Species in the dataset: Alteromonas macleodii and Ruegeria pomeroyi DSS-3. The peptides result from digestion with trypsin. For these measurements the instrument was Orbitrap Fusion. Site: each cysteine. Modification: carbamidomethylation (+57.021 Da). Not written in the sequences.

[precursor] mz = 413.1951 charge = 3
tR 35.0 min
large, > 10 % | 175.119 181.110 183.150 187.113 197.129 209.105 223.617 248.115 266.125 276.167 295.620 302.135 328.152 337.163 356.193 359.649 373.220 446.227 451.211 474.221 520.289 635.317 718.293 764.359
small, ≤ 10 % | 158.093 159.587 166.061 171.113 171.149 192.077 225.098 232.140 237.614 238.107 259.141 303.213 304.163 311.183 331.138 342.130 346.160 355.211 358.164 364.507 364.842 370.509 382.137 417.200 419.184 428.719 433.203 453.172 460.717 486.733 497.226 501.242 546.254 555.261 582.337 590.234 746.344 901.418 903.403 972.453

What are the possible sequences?
GAHAHEDFPTR
Match probability: 99%
Competing matches: none close

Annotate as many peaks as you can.
y1-17 158.093 | y1 175.119 | internal AH-28 181.110 | y3^2 187.113 | internal AH 209.105 | b5^2 237.614 | b3-18 248.115 | y2-17 259.141 | b3 266.125 | y2 276.167 | b6^2 302.135 | b4 337.163 | internal HAH 346.160 | y3-18 355.211 | y3-17 356.193 | b7^2 359.649 | y9^3 370.509 | y3 373.220 | internal HED 382.137 | internal AHAH 417.200 | a5 446.227 | y7^2 451.211 | internal AHED 453.172 | b5 474.221 | y8^2 486.733 | y4 520.289 | y9-18^2 546.254 | y9^2 555.261 | y5 635.317 | b7 718.293 | y6-18 746.344 | y6 764.359 | y7 901.418 | y8 972.453